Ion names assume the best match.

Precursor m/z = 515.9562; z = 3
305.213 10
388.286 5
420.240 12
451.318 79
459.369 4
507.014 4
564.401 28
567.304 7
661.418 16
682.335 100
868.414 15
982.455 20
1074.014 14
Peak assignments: 682.335 b3, 451.318 y1, 564.401 y2, 982.455 b5, 661.418 y3-NH3, 868.414 b4, 420.240 b1, 305.213 intact tag, 567.304 b2
Proposed sequence: [TMTpro]-DFDWNLK[TMTpro]
Assignment confidence: 0.99
PTMs: a TMTpro tag on the N-terminus and a TMTpro tag on K7
Monoisotopic mass: 1544.8484 Da
Error: -1.1 ppm
Bonds covered: 6 of 6
Observed mass: 1544.847 Da

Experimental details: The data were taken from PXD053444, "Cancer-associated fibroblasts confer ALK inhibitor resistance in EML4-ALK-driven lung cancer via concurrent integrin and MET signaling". Sample species: Homo sapiens. The sample: run type: fraction series; extract: whole proteome (no phospho-enrichment); tmt channels: vehicle (DMSO) or ALK inhibitor (AL1), monoculture or coculture with fibroblasts, 4 replicates each; fraction: 17. Digestion was done with trypsin. Recorded on Q Exactive.